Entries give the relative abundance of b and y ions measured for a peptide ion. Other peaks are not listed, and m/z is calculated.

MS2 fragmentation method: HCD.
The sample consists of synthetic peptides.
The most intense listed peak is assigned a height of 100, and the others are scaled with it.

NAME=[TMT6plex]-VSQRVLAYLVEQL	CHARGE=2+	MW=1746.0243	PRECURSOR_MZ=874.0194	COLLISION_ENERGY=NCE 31
| mz | int [%] | annotation |
| ----- | ----- | ----- |
| 744.443 | 100 | b11++ |
| 808.472 | 75 | b12++ |
| 679.922 | 55 | b10++ |
| 630.387 | 54 | b9++ |
| 573.845 | 21 | b8++ |
| 1358.836 | 18 | b10 |
| 1259.767 | 14 | b9 |
| 1487.878 | 13 | b11 |
| 260.160 | 12 | y2 |
| 329.239 | 9 | b1 |
| 1146.683 | 9 | b8 |
| 1418.800 | 8 | y12 |
| 983.620 | 6 | b7 |
| 389.203 | 5 | y3 |
| 912.583 | 5 | b6 |
| 132.102 | 4 | y1 |
| 456.795 | 4 | b6++ |
| 492.314 | 4 | b7++ |
| 601.356 | 3 | y5 |

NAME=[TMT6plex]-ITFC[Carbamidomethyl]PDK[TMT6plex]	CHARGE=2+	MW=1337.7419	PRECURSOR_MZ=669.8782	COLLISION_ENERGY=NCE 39
| mz | int [%] | annotation |
| ----- | ----- | ----- |
| 376.276 | 100 | y1 |
| 588.355 | 61 | y3 |
| 343.254 | 51 | b1 |
| 444.302 | 35 | b2 |
| 751.401 | 24 | b4 |
| 996.502 | 22 | y6 |
| 748.386 | 21 | y4 |
| 591.370 | 18 | b3 |
| 963.481 | 13 | b6 |
| 895.455 | 11 | y5 |
| 491.303 | 5 | y2 |
| 374.697 | 1 | y4++ |

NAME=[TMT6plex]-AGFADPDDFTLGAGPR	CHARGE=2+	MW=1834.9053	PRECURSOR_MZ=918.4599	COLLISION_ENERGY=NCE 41
| mz | int [%] | annotation |
| ----- | ----- | ----- |
| 691.361 | 100 | b5 |
| 1145.559 | 73 | y11 |
| 818.452 | 60 | y8 |
| 358.229 | 40 | b2 |
| 301.207 | 39 | b1 |
| 505.297 | 37 | b3 |
| 933.479 | 34 | y9 |
| 576.334 | 22 | b4 |
| 1018.468 | 21 | b8 |
| 175.119 | 15 | y1 |
| 457.252 | 15 | y5 |
| 329.193 | 13 | y3 |
| 272.172 | 12 | y2 |
| 570.336 | 10 | y6 |
| 400.230 | 9 | y4 |
| 903.441 | 8 | b7 |
| 1048.506 | 3 | y10 |
| 1165.536 | 3 | b9 |
| 1260.585 | 2 | y12 |
| 1266.584 | 2 | b10 |
| 1331.623 | 1 | y13 |
| 1535.713 | 1 | y15 |

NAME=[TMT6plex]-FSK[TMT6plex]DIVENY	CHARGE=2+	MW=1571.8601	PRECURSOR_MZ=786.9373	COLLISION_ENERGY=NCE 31
| mz | int [%] | annotation |
| ----- | ----- | ----- |
| 468.781 | 100 | b4++ |
| 639.379 | 69 | b7++ |
| 696.400 | 56 | b8++ |
| 574.858 | 47 | b6++ |
| 525.323 | 39 | b5++ |
| 936.555 | 12 | b4 |
| 1049.640 | 8 | b5 |
| 377.239 | 7 | b1 |
| 1196.636 | 7 | y8 |
| 1148.708 | 6 | b6 |
| 1277.751 | 5 | b7 |
| 296.124 | 4 | y2 |
| 182.081 | 3 | y1 |
| 464.271 | 3 | b2 |
| 1109.604 | 2 | y7 |
| 425.167 | 1 | y3 |
| 821.529 | 1 | b3 |

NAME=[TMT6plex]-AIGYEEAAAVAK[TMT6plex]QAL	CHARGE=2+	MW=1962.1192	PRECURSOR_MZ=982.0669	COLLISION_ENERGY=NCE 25
| mz | int [%] | annotation |
| ----- | ----- | ----- |
| 916.520 | 100 | b14++ |
| 414.291 | 95 | b2 |
| 881.001 | 88 | b13++ |
| 816.972 | 79 | b12++ |
| 301.207 | 74 | b1 |
| 759.493 | 63 | y5 |
| 634.376 | 36 | b4 |
| 892.461 | 36 | b6 |
| 763.419 | 33 | b5 |
| 688.456 | 32 | y4 |
| 929.598 | 32 | y7 |
| 471.313 | 29 | b3 |
| 858.561 | 27 | y6 |
| 963.498 | 26 | b7 |
| 1034.536 | 26 | b8 |
| 1000.635 | 24 | y8 |
| 1071.672 | 22 | y9 |
| 1105.573 | 17 | b9 |
| 1204.641 | 17 | b10 |
| 1200.715 | 14 | y10 |
| 1549.842 | 14 | y13 |
| 1275.678 | 9 | b11 |
| 1329.758 | 9 | y11 |
| 331.198 | 4 | y3 |
| 1492.821 | 4 | y12 |
| 1662.926 | 4 | y14 |
| 831.967 | 3 | y14++ |

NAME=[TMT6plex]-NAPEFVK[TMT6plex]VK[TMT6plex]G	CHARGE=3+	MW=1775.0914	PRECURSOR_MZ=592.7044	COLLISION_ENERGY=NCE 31
| mz | int [%] | annotation |
| ----- | ----- | ----- |
| 681.431 | 100 | y8++ |
| 568.384 | 49 | y6++ |
| 415.250 | 44 | b2 |
| 716.950 | 38 | y9++ |
| 622.874 | 32 | b7++ |
| 344.213 | 29 | b1 |
| 445.315 | 17 | y4++ |
| 672.408 | 17 | b8++ |
| 433.297 | 16 | y2 |
| 532.366 | 16 | y3 |
| 641.346 | 16 | b4 |
| 494.850 | 10 | y5++ |
| 889.624 | 6 | y4 |
| 788.414 | 5 | b5 |

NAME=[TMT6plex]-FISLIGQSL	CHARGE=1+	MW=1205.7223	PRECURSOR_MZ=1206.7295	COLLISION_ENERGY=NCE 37
| mz | int [%] | annotation |
| ----- | ----- | ----- |
| 577.355 | 100 | b3 |
| 377.239 | 72 | b1 |
| 690.439 | 46 | b4 |
| 490.323 | 43 | b2 |
| 803.523 | 13 | b5 |
| 860.544 | 7 | b6 |
| 988.603 | 3 | b7 |
| 219.134 | 1 | y2 |

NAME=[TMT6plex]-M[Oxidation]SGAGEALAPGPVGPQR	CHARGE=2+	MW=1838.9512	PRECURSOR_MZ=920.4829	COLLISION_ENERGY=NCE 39
| mz | int [%] | annotation |
| ----- | ----- | ----- |
| 807.447 | 100 | y8 |
| 457.252 | 42 | y4 |
| 1062.605 | 42 | y11 |
| 1376.728 | 38 | y15 |
| 175.119 | 33 | y1 |
| 878.484 | 29 | y9 |
| 400.230 | 26 | y3 |
| 1248.670 | 24 | y13 |
| 1463.760 | 22 | y16 |
| 991.568 | 20 | y10 |
| 377.206 | 19 | b1 |
| 962.481 | 15 | b8 |
| 653.373 | 14 | y6 |
| 849.397 | 13 | b7 |
| 710.394 | 12 | y7 |
| 1319.707 | 12 | y14 |
| 1033.519 | 9 | b9 |

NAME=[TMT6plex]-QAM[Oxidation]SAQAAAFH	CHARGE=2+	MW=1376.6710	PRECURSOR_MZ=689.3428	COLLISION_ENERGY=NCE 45
| mz | int [%] | annotation |
| ----- | ----- | ----- |
| 156.077 | 100 | y1 |
| 358.229 | 22 | b1 |
| 429.266 | 19 | b2 |
| 303.145 | 13 | y2 |
| 663.333 | 10 | b4 |
| 734.370 | 9 | b5 |
| 576.301 | 7 | b3 |
| 374.182 | 4 | y3 |
| 862.429 | 4 | b6 |
| 933.466 | 2 | b7 |
| 445.219 | 1 | y4 |
| 1004.503 | 1 | b8 |

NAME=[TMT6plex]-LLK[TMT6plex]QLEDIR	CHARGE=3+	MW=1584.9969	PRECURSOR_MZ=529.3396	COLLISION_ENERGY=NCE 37
| mz | int [%] | annotation |
| ----- | ----- | ----- |
| 649.908 | 100 | b7++ |
| 288.203 | 88 | y2 |
| 175.119 | 14 | y1 |
| 592.394 | 9 | b6++ |
| 471.331 | 8 | b4++ |
| 527.873 | 6 | b5++ |
| 343.254 | 5 | b1 |
| 407.302 | 5 | b3++ |
| 622.382 | 4 | y8++ |
| 706.450 | 3 | b8++ |
| 403.230 | 2 | y3 |
| 456.338 | 2 | b2 |
| 565.840 | 1 | y7++ |